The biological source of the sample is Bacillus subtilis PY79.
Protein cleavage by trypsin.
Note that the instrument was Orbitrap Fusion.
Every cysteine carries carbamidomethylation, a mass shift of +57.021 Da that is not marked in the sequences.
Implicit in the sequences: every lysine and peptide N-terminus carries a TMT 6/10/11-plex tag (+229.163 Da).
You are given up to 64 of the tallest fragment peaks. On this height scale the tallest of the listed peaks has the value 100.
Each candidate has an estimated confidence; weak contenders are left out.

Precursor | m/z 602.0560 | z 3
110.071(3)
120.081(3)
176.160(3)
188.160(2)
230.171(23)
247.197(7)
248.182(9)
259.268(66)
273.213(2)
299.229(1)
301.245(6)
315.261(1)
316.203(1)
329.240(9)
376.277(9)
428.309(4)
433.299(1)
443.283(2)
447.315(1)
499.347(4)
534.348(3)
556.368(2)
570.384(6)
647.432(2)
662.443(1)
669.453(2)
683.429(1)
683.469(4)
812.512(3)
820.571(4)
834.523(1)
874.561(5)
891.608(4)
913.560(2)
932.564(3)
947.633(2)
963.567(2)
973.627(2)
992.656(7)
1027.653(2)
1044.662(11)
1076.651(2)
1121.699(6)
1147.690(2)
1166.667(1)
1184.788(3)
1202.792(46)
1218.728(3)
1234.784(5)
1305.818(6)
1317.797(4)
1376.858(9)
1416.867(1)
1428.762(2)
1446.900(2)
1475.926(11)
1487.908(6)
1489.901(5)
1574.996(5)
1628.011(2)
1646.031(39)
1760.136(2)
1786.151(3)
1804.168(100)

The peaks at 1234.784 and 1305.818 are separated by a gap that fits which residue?
The residue mass of alanine (A) is 71.037, which matches the gap of 71.034.

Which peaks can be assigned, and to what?
376.277 is y(1) +K, 820.571 is y(3) +SK, 891.608 is y(4) +A, 992.656 is y(5) +T, 1121.699 is y(6) +E, 1234.784 is y(7) +I, 1305.818 is y(8) +A, 1376.858 is y(9) +A, 1475.926 is y(10) +V, 329.240 is b(1) +V, 428.309 is b(2) +V, 499.347 is b(3) +A, 570.384 is b(4) +A, 683.469 is b(5) +I, 812.512 is b(6) +E, 913.560 is b(7) +T, 301.245 is a(1), 1804.168 is prec, 230.171 is intact tag

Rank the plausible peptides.
VVAAIETASKK, probability 99%

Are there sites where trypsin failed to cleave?
1, after K10.

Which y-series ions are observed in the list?
y1, y3, y4, y5, y6, y7, y8, y9 and y10.